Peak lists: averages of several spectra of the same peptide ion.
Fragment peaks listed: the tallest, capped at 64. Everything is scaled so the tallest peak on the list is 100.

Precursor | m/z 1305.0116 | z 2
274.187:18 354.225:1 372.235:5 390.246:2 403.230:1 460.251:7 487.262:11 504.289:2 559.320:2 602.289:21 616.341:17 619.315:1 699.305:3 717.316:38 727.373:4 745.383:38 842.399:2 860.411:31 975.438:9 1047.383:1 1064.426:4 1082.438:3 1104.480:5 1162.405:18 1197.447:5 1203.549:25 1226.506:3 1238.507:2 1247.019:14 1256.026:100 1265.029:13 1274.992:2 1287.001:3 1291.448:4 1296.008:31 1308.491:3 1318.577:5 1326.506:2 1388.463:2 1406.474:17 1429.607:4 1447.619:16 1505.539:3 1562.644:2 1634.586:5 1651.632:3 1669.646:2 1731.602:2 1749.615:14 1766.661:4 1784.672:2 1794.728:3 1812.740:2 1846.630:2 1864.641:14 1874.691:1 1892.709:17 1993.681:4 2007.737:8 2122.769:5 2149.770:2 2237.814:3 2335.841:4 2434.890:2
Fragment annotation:
274.187,y2 +VR
403.230,y3 +E
460.251,y4 +G
559.320,y5 +V
616.341,y6 +G
745.383,y7 +E
860.411,y8 +D
975.438,y9 +D
1104.480,y10 +E
1203.549,y11 +V
1318.577,y12 +D
1447.619,y13 +E
1562.644,y14 +D
1892.709,y16 +SY(ph)
2007.737,y17 +D
2122.769,y18 +D
1197.447,y20^2 +RD
372.235,b3 +SKR
487.262,b4 +D
602.289,b5 +D
717.316,b6 +D
1047.383,b8 +SY(ph)
1162.405,b9 +D
1291.448,b10 +E
1406.474,b11 +D
1505.539,b12 +V
1634.586,b13 +E
1749.615,b14 +D
1864.641,b15 +D
1993.681,b16 +E
2149.770,b18 +GV
2335.841,b20 +GE
2434.890,b21 +V
727.373,y7-H2O
842.399,y8-H2O
1429.607,y13-H2O
1874.691,y16-H2O
354.225,b3-H2O
699.305,b6-H2O
1388.463,b11-H2O
1731.602,b14-H2O
1846.630,b15-H2O
1256.026,p-H3PO4^2
1296.008,p-H2O^2
What it could be:
  SKRDDDSY(ph)DEDVEDDEGVGEVR (75%)
  SKRDDDS(ph)YDEDVEDDEGVGEVR (25%)
Species: Escherichia coli

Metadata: The biological source of the sample is Escherichia coli. Note that fragmentation was by HCD.